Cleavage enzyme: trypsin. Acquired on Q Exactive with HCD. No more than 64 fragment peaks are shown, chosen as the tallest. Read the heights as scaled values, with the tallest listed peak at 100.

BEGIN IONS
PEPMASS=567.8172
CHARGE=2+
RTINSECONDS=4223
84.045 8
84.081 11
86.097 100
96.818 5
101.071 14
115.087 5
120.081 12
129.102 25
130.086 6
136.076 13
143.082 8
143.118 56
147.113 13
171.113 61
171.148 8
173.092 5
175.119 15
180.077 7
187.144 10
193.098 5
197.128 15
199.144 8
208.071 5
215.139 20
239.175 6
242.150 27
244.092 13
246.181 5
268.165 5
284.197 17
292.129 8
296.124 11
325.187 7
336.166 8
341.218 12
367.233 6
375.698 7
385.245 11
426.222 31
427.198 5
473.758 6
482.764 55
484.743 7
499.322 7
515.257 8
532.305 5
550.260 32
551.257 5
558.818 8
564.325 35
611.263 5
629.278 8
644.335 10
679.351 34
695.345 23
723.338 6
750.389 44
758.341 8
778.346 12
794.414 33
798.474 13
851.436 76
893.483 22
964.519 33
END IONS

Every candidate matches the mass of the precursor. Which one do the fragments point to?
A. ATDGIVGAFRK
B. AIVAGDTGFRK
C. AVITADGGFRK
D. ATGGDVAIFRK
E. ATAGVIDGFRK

Choice C (AVITADGGFRK). Per candidate, the matched b and y ions number 3 for A, 5 for B, 12 for C, 4 for D and 3 for E.

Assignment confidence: near certain, 99%
Fragment assignments: 86.10 [imm(L/I)]; 851.44 [y8]; 171.11 [b2]; 143.12 [a2]; 482.76 [y9++]; 750.39 [y7]; 564.33 [y5]; 679.35 [y6]; 964.52 [y9]; 426.22 [y8++]; 129.10 [y1-H2O]; 215.14 [IT internal]; 284.20 [b3]; 197.13 [IT-H2O internal]; 244.09 [ADG internal]; 147.11 [y1]; 120.08 [imm(F)]; 84.08 [imm(K-NH3)]; 385.25 [b4]; 187.14 [IT-CO internal]; 375.70 [y7++]; 367.23 [b4-H2O]; 473.76 [y9-H2O++]; 130.09 [y1-NH3]; 173.09 [TA internal]